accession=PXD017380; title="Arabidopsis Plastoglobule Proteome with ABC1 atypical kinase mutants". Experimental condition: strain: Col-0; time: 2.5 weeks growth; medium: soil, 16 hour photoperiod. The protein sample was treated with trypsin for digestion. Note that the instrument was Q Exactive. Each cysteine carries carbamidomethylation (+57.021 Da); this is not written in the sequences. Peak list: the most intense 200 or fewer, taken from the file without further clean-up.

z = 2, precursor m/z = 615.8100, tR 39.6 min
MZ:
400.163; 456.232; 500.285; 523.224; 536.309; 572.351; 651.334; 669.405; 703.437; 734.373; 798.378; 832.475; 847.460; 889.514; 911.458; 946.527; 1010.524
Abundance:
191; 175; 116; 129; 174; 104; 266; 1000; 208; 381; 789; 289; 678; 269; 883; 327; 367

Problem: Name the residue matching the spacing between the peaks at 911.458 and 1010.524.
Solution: The two peaks differ by 99.066; this matches valine (V), residue mass 99.068.

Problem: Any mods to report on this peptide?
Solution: Yes, list oxidation on M5.

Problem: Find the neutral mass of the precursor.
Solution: 1229.605 Da, obtained as 2 × (m/z − 1.00728).

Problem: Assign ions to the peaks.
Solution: 456.232 = y7^2, 523.224 = internal IM(+15.99)DF, 536.309 = y4, 651.334 = y5, 734.373 = y6-64, 798.378 = y6, 847.460 = y7-64, 911.458 = y7, 946.527 = y8-64, 1010.524 = y8

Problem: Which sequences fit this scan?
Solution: GYVIM(+15.99)DFLEK (0.99)